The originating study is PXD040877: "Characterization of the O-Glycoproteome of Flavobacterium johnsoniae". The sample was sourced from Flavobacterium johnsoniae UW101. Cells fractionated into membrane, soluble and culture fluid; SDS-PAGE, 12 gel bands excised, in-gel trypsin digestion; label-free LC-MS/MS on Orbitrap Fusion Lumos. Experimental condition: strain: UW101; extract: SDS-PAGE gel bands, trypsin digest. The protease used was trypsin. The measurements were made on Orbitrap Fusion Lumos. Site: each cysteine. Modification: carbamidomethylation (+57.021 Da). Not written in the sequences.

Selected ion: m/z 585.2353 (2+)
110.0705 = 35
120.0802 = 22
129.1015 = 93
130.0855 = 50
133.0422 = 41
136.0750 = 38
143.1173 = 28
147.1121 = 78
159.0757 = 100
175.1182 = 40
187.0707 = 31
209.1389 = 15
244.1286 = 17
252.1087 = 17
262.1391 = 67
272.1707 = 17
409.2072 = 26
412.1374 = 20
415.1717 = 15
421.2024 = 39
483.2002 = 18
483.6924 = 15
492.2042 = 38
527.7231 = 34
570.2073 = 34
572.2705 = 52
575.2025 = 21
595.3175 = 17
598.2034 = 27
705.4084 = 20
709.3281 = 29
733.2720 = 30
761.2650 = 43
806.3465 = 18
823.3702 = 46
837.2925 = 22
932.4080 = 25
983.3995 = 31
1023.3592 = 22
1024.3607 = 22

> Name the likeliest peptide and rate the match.
1) DACNHYFDK 0.99

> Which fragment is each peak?
  110.0705 Imm-H
  120.0802 Imm-F
  129.1015 y(1)-H2O
  130.0855 y(1)-NH3
  133.0422 Imm-C(cam)
  136.0750 Imm-Y
  147.1121 y(1)
  159.0757 a(2)
  187.0707 b(2)
  244.1286 y(2)-H2O
  252.1087 int. NH
  262.1391 y(2)
  409.2072 y(3)
  412.1374 int. CNH
  415.1717 int. NHY
  483.2002 y(7)-H2O^2+
  483.6924 y(7)-NH3^2+
  492.2042 y(7)^2+
  527.7231 y(8)^2+
  570.2073 a(5)
  572.2705 y(4)
  575.2025 int. CNHY
  598.2034 b(5)
  709.3281 y(5)
  733.2720 a(6)
  761.2650 b(6)
  806.3465 y(6)-NH3
  823.3702 y(6)
  983.3995 y(7)
  1023.3592 b(8)
  1024.3607 b(8) iso1